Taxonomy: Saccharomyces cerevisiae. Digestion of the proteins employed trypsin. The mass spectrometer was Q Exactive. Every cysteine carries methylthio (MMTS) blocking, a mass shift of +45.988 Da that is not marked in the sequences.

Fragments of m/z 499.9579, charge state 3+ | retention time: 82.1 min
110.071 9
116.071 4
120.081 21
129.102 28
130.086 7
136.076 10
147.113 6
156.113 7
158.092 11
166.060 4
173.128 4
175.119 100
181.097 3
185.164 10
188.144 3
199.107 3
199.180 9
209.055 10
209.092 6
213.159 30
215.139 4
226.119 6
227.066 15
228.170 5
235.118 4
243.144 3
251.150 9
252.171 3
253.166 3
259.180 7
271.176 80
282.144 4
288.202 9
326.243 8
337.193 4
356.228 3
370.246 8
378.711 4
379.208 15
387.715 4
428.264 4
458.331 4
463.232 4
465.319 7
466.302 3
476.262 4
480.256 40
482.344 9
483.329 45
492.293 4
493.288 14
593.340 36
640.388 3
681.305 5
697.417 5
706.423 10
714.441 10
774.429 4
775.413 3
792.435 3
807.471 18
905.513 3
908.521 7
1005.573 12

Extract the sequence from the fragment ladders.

The precursor at m/z 499.9579 with charge 3+ has a neutral mass of 1496.852 Da.

y series, C-terminal end first, starting from the mass of water plus a proton (19.018):
y1 175.119: +156.101 = R
y3 379.208: +204.089 = a mass that would fit F + G
y4 480.256: +101.048 = T
y5 593.340: +113.084 = L/I
y6 706.423: +113.083 = L/I
y7 807.471: +101.048 = T
y8 908.521: +101.050 = T
y9 1005.573: +97.052 = P
Final y -> MH+: 492.29 = a gap, not read here

b ions read from the N-terminal end; the starting point is a proton (1.007):
b2 243.144: +242.137 = a mass that would fit E + L/I, or K + N
b3 356.228: +113.084 = L/I
b4 493.288: +137.060 = H
b? 792.435: +299.147 = a mass that would fit L/I + W
b? 905.513: +113.078 = L/I

Reading, N- to C-terminus: (242.137 Da)LHPTTLLT(204.089 Da)R (unresolved stretches are given as masses). L = Leu or Ile.

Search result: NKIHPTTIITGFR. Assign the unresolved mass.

242.137: NK, 242.138 by calculation
204.089: GF, 204.090 by calculation
Calculated mass 1496.846 Da; observed 1496.852 Da.

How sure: 99%
Annotated peaks:
immonium H: 110.07
immonium F: 120.08
y1-NH3: 158.09
y1: 175.12
int(PT-H2O): 181.10
int(PT): 199.11
int(TI): 215.14
b2-NH3: 226.12
int(HP): 235.12
b2: 243.14
int(IH): 251.15
b6-H2O++: 337.19
b3: 356.23
y3: 379.21
b7-H2O++: 387.72
y4-NH3: 463.23
b4-NH3: 476.26
y4: 480.26
b4: 493.29
y5: 593.34
y6: 706.42
b7-H2O: 774.43
b7-NH3: 775.41
b7: 792.44
y7: 807.47
b8: 905.51
y8: 908.52
y9: 1005.57